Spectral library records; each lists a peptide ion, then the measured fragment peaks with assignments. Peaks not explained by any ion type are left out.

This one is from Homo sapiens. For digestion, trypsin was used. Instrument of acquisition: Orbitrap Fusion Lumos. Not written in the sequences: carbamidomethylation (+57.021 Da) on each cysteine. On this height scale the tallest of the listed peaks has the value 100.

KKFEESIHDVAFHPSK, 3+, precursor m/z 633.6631
1) (110.071,32) imm H
2) (129.102,49) b2 2+
3) (147.113,10) y1
4) (185.092,5) internal PS
5) (216.134,7) y2-H2O
6) (234.145,21) y2
7) (235.119,5) internal HP
8) (240.170,5) b2-NH3
9) (253.093,5) internal HD
10) (257.197,12) b2
11) (277.118,7) internal FE
12) (313.187,15) y3-H2O
13) (331.198,100) y3
14) (356.172,5) internal AFH
15) (404.266,7) b3
16) (468.257,11) y4
17) (500.267,17) b8 2+
18) (510.258,6) y9-H2O 2+
19) (519.262,27) y9 2+
20) (557.781,32) b9 2+
21) (590.966,15) y15 3+
22) (607.314,9) b10 2+
23) (615.326,7) y5
24) (627.661,18) parent-H2O 3+
25) (642.836,17) b11 2+
26) (683.842,7) y12 2+
27) (686.361,16) y6
28) (716.368,11) b12 2+
29) (748.366,4) y13 2+
30) (748.862,8) y13 2+ 13C
31) (775.892,7) b13-H2O 2+
32) (784.895,13) b13 2+
33) (785.431,16) y7
34) (812.893,9) y14-H2O 2+
35) (821.898,52) y14 2+
36) (862.470,18) b7
37) (876.939,7) b15 2+
38) (885.945,28) y15 2+
39) (900.459,34) y8
40) (1037.514,12) y9
41) (1431.732,8) b12
Estimated confidence: firm, 99%